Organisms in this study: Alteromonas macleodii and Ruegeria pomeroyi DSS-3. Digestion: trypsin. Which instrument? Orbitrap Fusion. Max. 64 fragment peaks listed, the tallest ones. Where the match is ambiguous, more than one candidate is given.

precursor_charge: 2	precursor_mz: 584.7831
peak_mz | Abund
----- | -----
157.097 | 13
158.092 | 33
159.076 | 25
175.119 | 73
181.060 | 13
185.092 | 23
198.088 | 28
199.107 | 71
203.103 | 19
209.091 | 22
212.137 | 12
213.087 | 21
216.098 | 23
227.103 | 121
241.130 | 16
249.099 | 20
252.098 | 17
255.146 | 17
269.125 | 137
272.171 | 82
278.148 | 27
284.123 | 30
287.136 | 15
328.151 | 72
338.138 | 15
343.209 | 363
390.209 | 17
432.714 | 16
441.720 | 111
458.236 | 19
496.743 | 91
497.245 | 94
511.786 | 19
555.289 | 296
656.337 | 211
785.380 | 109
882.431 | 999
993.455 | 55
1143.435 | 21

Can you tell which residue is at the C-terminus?
The residue is arginine (R).

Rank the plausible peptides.
1. ASQPETPDAPR, 99%

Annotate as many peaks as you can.
mz,ion
882.431,y8
343.209,y3
555.289,y5
656.337,y6
269.125,b3-H2O
227.103,PE internal
441.720,y8^2
785.380,y7
497.245,y9-H2O^2 iso1
496.743,y9-H2O^2
272.171,y2
175.119,y1
328.151,PET internal
199.107,TP internal
993.455,y9-NH3
158.092,y1-NH3
284.123,PDA internal
198.088,SQ-H2O internal
278.148,y5^2
159.076,b2
216.098,SQ internal
185.092,PD-CO internal
209.091,PE-H2O internal
213.087,PD internal
458.236,y4
255.146,y2-NH3
432.714,y8-H2O^2
287.136,b3